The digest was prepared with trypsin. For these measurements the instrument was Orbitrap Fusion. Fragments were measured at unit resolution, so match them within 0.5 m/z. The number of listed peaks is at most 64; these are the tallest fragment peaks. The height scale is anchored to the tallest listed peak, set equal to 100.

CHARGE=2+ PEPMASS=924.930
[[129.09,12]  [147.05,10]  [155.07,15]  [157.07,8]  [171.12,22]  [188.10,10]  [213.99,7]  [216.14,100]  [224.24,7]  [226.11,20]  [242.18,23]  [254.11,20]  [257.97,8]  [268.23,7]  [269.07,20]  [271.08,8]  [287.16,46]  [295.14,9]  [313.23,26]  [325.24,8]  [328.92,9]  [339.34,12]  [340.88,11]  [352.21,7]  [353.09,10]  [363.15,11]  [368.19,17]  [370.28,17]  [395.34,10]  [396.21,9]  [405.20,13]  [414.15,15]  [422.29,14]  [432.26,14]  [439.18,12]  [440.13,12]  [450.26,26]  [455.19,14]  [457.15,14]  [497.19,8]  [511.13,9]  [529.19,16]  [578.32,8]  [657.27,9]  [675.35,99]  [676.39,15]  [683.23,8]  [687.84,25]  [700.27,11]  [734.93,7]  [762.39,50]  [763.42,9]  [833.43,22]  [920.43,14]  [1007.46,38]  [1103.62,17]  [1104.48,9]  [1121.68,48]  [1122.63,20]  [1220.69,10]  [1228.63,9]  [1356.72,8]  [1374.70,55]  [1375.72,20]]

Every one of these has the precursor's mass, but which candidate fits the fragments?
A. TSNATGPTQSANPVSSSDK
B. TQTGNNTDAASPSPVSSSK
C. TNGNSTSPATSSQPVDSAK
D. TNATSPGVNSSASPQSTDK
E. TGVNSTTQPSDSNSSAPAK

The answer is D.

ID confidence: very strong
Assigned peaks: 129.09 [y1-H2O]; 147.05 [y1]; 188.10 [a2]; 216.14 [b2]; 269.07 [b3-H2O]; 287.16 [b3]; 363.15 [y3]; 370.28 [b4-H2O]; 432.26 [y4-H2O]; 450.26 [y4]; 457.15 [b5-H2O]; 578.32 [y5]; 657.27 [y6-H2O]; 675.35 [y6]; 676.39 [y6 M+1]; 687.84 [y14²⁺]; 762.39 [y7]; 763.42 [y7 M+1]; 833.43 [y8]; 920.43 [y9]; 1007.46 [y10]; 1121.68 [y11]; 1122.63 [y11 M+1]; 1220.69 [y12]; 1356.72 [y14-H2O]; 1374.70 [y14]; 1375.72 [y14 M+1]